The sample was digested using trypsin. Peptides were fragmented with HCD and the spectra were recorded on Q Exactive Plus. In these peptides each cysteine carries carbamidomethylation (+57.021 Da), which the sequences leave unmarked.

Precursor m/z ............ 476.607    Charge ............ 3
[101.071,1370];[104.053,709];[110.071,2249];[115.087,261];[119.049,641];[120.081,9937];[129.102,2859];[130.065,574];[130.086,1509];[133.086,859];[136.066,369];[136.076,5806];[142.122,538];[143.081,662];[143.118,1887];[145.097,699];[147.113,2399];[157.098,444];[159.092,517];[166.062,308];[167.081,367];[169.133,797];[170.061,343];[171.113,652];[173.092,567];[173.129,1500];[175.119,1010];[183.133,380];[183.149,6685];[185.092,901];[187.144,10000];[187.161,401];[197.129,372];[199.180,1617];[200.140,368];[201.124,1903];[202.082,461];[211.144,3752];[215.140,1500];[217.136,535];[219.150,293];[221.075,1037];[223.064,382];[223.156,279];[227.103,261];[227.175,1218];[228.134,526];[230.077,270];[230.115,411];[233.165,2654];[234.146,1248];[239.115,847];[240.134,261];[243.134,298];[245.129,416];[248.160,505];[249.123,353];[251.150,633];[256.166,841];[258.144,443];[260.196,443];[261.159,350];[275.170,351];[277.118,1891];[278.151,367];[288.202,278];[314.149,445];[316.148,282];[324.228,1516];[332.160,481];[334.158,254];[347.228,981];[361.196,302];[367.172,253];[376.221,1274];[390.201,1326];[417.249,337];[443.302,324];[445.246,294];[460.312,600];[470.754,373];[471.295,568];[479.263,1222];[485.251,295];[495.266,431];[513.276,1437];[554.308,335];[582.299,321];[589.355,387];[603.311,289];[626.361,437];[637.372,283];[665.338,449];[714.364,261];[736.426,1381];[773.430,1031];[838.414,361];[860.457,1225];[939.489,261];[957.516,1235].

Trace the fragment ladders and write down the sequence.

The neutral mass is 1426.799 Da for the 3+ precursor at m/z 476.607.

y ions, from the C-terminus, starting at water plus a proton (19.018):
y1 147.113: +128.095 = K
y2 275.170: +128.057 = Q
y3 376.221: +101.051 = T
y4 513.276: +137.055 = H
y5 626.361: +113.085 = L/I
y6 773.430: +147.069 = F
y7 860.457: +87.027 = S
y8 957.516: +97.059 = P
From the last y ion up to MH+: 470.29 = a gap, left open

Start at 1.007 (a proton) and follow the b series from the N-terminus:
b2 211.144: +210.137 = a gap that may be L/I + P (this step gives no order)
b3 324.228: +113.084 = L/I
b4 471.295: +147.067 = F

That gives [gap 210.137]LFPSFLHTQK; these steps do not settle the rest. Read L as L or I.

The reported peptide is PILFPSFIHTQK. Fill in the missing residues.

- PI: calculated 210.137, observed 210.137
Calculated mass 1426.797 Da; observed 1426.799 Da.

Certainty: high
Ion assignments:
147.113 y1
275.170 y2
376.221 y3
513.276 y4
626.361 y5
773.430 y6
860.457 y7
957.516 y8
479.263 y8^2
211.144 b2
324.228 b3
471.295 b4
129.102 y1-H2O
130.086 y1-NH3
258.144 y2-NH3
495.266 y4-H2O
470.754 y8-NH3^2
637.372 b6-H2O
183.149 a2
443.302 a4
314.149 int FPS-H2O
332.160 int FPS
367.172 int HTQ
445.246 int LFPS
485.251 int SFIH
582.299 int PSFIH
101.071 Q immonium
110.071 H immonium
120.081 F immonium